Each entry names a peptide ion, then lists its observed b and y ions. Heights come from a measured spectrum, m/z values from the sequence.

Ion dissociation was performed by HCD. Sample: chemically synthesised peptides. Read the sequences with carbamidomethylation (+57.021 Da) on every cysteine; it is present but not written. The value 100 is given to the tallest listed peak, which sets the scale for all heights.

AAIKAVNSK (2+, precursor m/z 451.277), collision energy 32
143.081: 22 (b2)
147.113: 26 (y1)
234.145: 20 (y2)
256.166: 6 (b3)
323.698: 30 (y6(2+))
348.188: 22 (y3)
380.240: 41 (y7(2+))
384.261: 4 (b4)
415.758: 33 (y8(2+))
447.256: 21 (y4)
455.298: 11 (b5)
518.293: 100 (y5)
554.366: 9 (b6)
646.388: 97 (y6)
668.409: 5 (b7)
755.441: 3 (b8)
759.472: 27 (y7)
830.509: 5 (y8)

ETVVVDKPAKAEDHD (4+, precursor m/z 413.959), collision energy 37
134.045: 19 (y1)
231.098: 11 (b2)
271.104: 44 (y2)
357.656: 8 (y6(2+))
386.131: 18 (y3)
441.701: 57 (y8(2+))
505.749: 38 (y9(2+))
515.173: 14 (y4)
563.262: 24 (y10(2+))
586.210: 42 (y5)
612.796: 23 (y11(2+))
714.305: 38 (y6)
785.342: 28 (y7)
882.395: 100 (y8)

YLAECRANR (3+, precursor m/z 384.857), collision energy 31
175.119: 10 (y1)
258.654: 1 (y4(2+))
277.155: 3 (b2)
289.162: 2 (y2)
338.669: 34 (y5(2+))
360.199: 7 (y3)
403.190: 7 (y6(2+))
438.709: 100 (y7(2+))
495.251: 56 (y8(2+))
676.331: 1 (y5)

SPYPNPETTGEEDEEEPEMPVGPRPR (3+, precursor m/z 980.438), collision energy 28
185.092: 19 (b2)
348.155: 20 (b3)
389.738: 5 (y7(2+))
445.208: 8 (b4)
455.258: 6 (y8(2+))
568.306: 9 (y10(2+))
632.827: 6 (y11(2+))
761.870: 17 (y13(2+))
819.383: 8 (y14(2+))
976.936: 16 (y17(2+))
1027.460: 9 (y18(2+))
1077.984: 17 (y19(2+))
1135.604: 6 (y10)
1142.505: 10 (y20(2+))
1191.032: 100 (y21(2+))
1248.053: 21 (y22(2+))
1296.580: 83 (y23(2+))
1378.111: 13 (y24(2+))

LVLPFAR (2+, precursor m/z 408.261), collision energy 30
175.119: 9 (y1)
213.160: 52 (b2)
245.642: 31 (y4(2+))
302.184: 6 (y5(2+))
326.244: 1 (b3)
393.224: 10 (y3)
490.277: 100 (y4)
603.361: 77 (y5)
702.430: 12 (y6)